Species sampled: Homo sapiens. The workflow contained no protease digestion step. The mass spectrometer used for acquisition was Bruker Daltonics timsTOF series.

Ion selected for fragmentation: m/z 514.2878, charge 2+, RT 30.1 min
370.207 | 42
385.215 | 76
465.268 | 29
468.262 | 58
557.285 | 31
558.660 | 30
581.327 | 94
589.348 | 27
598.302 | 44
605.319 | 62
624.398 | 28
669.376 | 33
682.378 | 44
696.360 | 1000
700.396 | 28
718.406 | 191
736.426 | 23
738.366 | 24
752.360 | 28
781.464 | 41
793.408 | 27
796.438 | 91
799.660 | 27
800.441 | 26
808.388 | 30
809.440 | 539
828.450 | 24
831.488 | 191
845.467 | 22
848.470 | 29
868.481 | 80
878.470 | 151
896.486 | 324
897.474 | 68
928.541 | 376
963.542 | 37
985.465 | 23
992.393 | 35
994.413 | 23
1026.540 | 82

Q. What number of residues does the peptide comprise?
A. A total of 9 residues.

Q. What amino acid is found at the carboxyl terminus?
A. Leucine or isoleucine, written L/I.

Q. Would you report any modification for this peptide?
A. None to report.

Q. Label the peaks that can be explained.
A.
- y8, 928.541
- b3 +VER, 385.215
- b5 +PV, 581.327
- b6 +D, 696.360
- b7 +I, 809.440
- b8 +S, 896.486
- y7-H2O, 781.464
- b8-H2O, 878.470
- a8, 868.481

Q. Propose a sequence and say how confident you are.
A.
1. VERPVDISL - almost certain

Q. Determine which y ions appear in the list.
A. y8.

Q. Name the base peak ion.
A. m/z 696.360 is labelled b6, which refers to the first 6 residues (VERPVD), charge 1+.

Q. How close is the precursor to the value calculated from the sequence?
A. theoretical_mz=514.2928; error=-9.6 ppm.